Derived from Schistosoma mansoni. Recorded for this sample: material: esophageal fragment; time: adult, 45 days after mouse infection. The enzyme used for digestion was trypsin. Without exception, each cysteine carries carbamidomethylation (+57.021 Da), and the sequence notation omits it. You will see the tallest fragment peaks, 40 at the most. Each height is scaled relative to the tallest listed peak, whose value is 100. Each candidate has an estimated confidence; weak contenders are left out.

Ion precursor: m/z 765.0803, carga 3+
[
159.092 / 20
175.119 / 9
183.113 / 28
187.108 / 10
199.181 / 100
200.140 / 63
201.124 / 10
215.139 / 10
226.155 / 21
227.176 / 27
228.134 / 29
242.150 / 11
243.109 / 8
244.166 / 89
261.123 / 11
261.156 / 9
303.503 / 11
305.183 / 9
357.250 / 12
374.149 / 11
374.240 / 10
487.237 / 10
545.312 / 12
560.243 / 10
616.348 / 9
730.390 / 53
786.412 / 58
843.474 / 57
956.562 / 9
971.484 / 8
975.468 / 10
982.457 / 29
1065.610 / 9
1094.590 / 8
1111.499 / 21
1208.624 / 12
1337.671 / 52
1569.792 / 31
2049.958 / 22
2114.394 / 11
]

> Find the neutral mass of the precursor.
A neutral mass of 2292.219 Da follows from (m/z − 1.00728) × 3.

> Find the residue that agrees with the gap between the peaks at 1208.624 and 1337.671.
It works out to 129.047, which fits glutamate (E) (residue mass 129.043).

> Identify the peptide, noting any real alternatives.
1. LLSSDRNPPIDELINAGMLPK 0.99

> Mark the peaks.
int. LS-H2O at 183.113, a2 at 199.181, int. IN-CO at 200.140, int. LS at 201.124, y2-H2O at 226.155, b2 at 227.176, int. IN at 228.134, int. NAG at 243.109, y2 at 244.166, y3 at 357.250, int. NAGM at 374.149, y5 at 545.312, y6 at 616.348, y7 at 730.390, b7 at 786.412, y8 at 843.474, y9 at 956.562, b11 at 1208.624, b12 at 1337.671

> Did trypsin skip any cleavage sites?
1; cleavage was missed after R6.